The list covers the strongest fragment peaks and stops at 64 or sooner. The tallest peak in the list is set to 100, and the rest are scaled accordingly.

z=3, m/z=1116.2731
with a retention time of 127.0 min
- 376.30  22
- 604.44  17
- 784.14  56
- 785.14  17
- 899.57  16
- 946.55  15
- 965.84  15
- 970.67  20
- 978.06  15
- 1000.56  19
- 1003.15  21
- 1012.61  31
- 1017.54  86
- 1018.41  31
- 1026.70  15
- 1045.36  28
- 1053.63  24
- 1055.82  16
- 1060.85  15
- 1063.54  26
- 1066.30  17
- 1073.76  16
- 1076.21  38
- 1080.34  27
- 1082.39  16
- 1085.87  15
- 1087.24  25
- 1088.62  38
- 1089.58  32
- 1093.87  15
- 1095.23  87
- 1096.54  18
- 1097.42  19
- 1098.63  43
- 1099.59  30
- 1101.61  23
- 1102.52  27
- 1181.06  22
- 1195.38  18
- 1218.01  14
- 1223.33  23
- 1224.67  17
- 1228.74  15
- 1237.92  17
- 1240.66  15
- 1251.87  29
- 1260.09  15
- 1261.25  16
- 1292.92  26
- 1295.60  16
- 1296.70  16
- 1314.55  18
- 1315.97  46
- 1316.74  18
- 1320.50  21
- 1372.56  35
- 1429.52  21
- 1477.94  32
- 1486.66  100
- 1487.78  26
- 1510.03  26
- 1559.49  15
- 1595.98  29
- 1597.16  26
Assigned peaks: 376.30: y1, 604.44: y3, 784.14: b11++, 899.57: b5, 1012.61: b6, 1017.54: b15-H2O++, 1026.70: b15++, 1066.30: y16-H2O++, 1195.38: b18++, 1224.67: y19++, 1251.87: b19++, 1295.60: y9, 1296.70: y9 13C, 1315.97: b20++, 1372.56: b21++, 1486.66: b23++, 1510.03: y23++
Likeliest peptide: [+229.1629]-VC[+125.0477]TQLLVSRPDEENISSYLQLLDK[+229.1629]
Posterior probability: 90%
Modifications: a TMT 6/10/11-plex tag on the N-terminus, N-ethylmaleimide on C2 and a TMT 6/10/11-plex tag on K24 | Chemical formula: C142[13C]8H246N34[15N]2O47S | Calculated mass: 3345.7896 Da | Explained intensity: 34% | Cleavages seen: 10 of 23 | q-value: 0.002

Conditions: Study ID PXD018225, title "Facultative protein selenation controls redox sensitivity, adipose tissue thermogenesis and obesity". organism=Mus musculus. Proteins were cut into peptides with trypsin. Acquisition: CID on LTQ Orbitrap Velos. Expect fragment mass errors of up to 0.5 m/z.